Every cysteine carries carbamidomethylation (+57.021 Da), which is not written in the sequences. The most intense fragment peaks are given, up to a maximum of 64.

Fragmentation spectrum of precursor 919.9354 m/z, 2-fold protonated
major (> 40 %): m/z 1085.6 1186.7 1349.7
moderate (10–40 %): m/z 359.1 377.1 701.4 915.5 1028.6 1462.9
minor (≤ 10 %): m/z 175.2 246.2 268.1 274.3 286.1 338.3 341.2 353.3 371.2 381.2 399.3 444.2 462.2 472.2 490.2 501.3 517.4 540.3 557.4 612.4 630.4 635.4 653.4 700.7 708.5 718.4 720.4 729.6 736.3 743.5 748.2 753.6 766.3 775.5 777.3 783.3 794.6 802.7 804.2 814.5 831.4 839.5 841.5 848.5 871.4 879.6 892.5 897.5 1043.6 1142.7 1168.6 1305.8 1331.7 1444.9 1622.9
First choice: ESCIYTGITIAEYYR [99%]
Chemical formula: C82H123N19O27S | Monoisotopic mass: 1837.8557 Da | Mass error: +0.3 ppm | Intensity explained: 80%
Fragment annotation: 1349.7 y11, 1186.7 y10, 1085.6 y9, 915.5 y7, 359.1 b3-H2O, 1462.9 y12, 701.4 y5, 377.1 b3, 1028.6 y8, 814.5 y6, 1331.7 y11-H2O, 501.3 y3, 630.4 y4, 472.2 b4-H2O, 490.2 b4, 1168.6 y10-H2O, 1622.9 y13, 736.3 b6-H2O, 635.4 b5-H2O, 1444.9 y12-H2O, 338.3 y2, 175.2 y1, 897.5 y7-H2O

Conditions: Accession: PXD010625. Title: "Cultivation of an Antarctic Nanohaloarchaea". The study cultivates the Antarctic nanohaloarchaeon Candidatus Nanohaloarchaeum antarcticus and shows it depends on the haloarchaeal host Halorubrum lacusprofundi. Proteomics of an enrichment co-culture rich in the nanohaloarchaeon assessed its metabolic pathways and the very large SPEARE protein. Protein from one culture was separated by gel electrophoresis into molecular-weight slices, and each slice was analysed. Sample details: run type: fraction series; organism: Candidatus Nanohaloarchaeum antarcticus with Halorubrum lacusprofundi (enrichment co-culture); material: cells (whole cell protein extract); extract: SDS-PAGE gel slice, in-gel trypsin digest; fraction: gel slice 95-175 kDa. Enzymatic digestion was performed using trypsin. For these measurements the instrument was Orbitrap Fusion Lumos. MS2 resolution: low (0.5 m/z tolerance).